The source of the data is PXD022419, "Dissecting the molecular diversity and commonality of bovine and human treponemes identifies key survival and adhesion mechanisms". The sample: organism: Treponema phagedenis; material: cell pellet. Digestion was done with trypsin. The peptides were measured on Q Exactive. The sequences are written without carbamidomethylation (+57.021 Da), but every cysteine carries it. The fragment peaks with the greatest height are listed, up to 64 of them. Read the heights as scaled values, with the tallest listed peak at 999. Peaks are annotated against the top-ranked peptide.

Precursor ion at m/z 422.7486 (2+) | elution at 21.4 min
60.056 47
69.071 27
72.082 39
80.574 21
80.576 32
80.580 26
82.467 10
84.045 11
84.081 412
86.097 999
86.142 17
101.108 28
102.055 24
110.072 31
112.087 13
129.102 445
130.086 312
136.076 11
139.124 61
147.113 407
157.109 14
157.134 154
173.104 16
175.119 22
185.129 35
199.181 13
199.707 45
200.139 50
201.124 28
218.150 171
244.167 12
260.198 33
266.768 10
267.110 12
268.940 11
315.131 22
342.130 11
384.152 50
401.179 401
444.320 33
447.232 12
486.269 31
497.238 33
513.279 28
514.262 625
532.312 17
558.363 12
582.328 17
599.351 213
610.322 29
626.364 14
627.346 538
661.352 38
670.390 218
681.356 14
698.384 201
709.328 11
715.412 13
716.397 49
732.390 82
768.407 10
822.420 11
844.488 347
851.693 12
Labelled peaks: 84.045 imm(E-H2O), 84.081 imm(K-NH3), 86.097 imm(L/I), 101.108 imm(K), 102.055 imm(E), 112.087 imm(R-NH3), 129.102 y1-H2O, 130.086 y1-NH3, 147.113 y1, 157.134 internal LA-CO, 185.129 internal LA, 200.139 y2-H2O, 201.124 y2-NH3, 218.150 y2, 384.152 b3-NH3, 401.179 b3, 444.320 y4, 486.269 a4, 497.238 b4-NH3, 514.262 b4, 599.351 a5, 610.322 b5-NH3, 627.346 b5, 670.390 a6, 681.356 b6-NH3, 698.384 b6, 844.488 p
Assignment: REDLLAK
Est. probability: 99%
PTMs: none; Monoisotopic mass: 843.4814 Da; Precursor error: +1.5 ppm; Protein match: Acetyl-CoA C-acetyltransferase (atoB, A0A0B7GYD1); Location: 341-347; Neutral mass: 843.483 Da